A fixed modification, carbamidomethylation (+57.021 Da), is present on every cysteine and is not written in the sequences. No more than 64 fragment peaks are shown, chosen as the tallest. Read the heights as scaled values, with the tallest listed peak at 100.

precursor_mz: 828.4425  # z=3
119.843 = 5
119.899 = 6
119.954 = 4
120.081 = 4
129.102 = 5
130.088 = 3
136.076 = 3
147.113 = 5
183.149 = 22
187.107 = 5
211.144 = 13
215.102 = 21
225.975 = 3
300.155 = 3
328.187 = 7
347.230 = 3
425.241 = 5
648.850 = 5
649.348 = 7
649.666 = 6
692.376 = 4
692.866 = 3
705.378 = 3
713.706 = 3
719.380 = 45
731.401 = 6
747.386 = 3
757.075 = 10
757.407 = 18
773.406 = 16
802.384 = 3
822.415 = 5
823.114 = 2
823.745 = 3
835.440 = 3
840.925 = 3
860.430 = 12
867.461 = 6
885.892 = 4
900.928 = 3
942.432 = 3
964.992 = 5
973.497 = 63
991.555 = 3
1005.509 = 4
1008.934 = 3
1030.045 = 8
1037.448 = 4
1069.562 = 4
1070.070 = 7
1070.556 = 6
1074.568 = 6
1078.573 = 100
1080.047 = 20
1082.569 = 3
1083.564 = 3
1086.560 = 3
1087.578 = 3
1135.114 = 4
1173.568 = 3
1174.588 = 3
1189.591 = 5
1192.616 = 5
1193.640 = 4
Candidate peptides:
  VDIPLPDRPYKDTLSPAEESLK - confident, 99%
PTMs: none
Formula: C111H179N27O37
Monoisotopic mass: 2482.2955 Da
Mass error: +4.1 ppm
Intensity explained: 73%
Backbone bonds with an ion: 12 of 21
Precursor neutral mass: 2482.306 Da
Annotation: y1-18 at 129.102, y1-17 at 130.088, immonium Y at 136.076, y1 at 147.113, IP-28 internal at 183.149, a2 at 187.107, IP internal at 211.144, b2 at 215.102, b3 at 328.187, y3 at 347.230, b4 at 425.241, b12^2+ at 705.378, y19^3+ at 719.380, b13-17^2+ at 747.386, y20^3+ at 757.075, y20^3+ M+1 at 757.407, y7 at 773.406, y8 at 860.430, y15^2+ at 867.461, y17-17^2+ at 964.992, y17^2+ at 973.497, y18^2+ at 1030.045, y19-18^2+ at 1069.562, y19-17^2+ at 1070.070, y10 at 1074.568, y19^2+ at 1078.573, y20^2+ at 1135.114, y11 at 1189.591, y21^2+ at 1192.616

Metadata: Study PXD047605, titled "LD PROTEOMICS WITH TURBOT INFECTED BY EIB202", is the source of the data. Sample species: Scophthalmus maximus. Recorded for this sample: material: liver lipid droplets; time: 48 hours post-injection; treatment: PBS injection (control). Enzyme used for proteolysis: trypsin. Precursors were fragmented using HCD; instrument: Q Exactive HF.